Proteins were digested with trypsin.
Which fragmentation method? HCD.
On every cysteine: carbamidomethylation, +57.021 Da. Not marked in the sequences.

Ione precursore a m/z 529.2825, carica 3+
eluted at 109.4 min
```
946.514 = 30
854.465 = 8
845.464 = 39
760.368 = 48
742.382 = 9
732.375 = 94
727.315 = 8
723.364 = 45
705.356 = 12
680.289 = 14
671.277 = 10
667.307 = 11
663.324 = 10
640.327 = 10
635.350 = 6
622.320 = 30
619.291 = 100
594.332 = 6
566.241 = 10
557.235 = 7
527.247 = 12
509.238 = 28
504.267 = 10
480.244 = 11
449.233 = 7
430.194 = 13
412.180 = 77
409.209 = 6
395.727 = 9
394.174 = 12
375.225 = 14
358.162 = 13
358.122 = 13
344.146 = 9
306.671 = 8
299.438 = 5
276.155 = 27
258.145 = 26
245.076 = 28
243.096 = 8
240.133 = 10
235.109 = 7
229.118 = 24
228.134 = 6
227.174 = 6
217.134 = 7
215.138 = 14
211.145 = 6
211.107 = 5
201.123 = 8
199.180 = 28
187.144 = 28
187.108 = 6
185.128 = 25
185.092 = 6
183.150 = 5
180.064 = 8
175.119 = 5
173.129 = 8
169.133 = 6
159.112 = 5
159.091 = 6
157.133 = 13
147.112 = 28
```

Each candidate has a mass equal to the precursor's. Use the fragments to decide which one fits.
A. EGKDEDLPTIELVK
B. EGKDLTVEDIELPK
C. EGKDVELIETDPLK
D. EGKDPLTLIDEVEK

Choice D, EGKDPLTLIDEVEK. Per candidate, the matched b and y ions number 3 for A, 2 for B, 2 for C and 12 for D.

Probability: 0.99
Explained peaks: y5 at 619.291; y6 at 732.375; b4-H2O at 412.180; b7-H2O at 723.364; y7 at 845.464; b6-H2O at 622.320; y8 at 946.514; y1 at 147.112; internal LT-CO at 187.144; b5-H2O at 509.238; internal LI-CO at 199.180; internal DE at 245.076; y2 at 276.155; y2-H2O at 258.145; internal ID at 229.118; y3 at 375.225; internal LT at 215.138; b4 at 430.194; internal IDE at 358.162; b5 at 527.247; b6 at 640.327; y4 at 504.267; internal DEV at 344.146; b8 at 854.465; internal ID-CO at 201.123; internal PL at 211.145; internal LI at 227.174; internal PL-CO at 183.150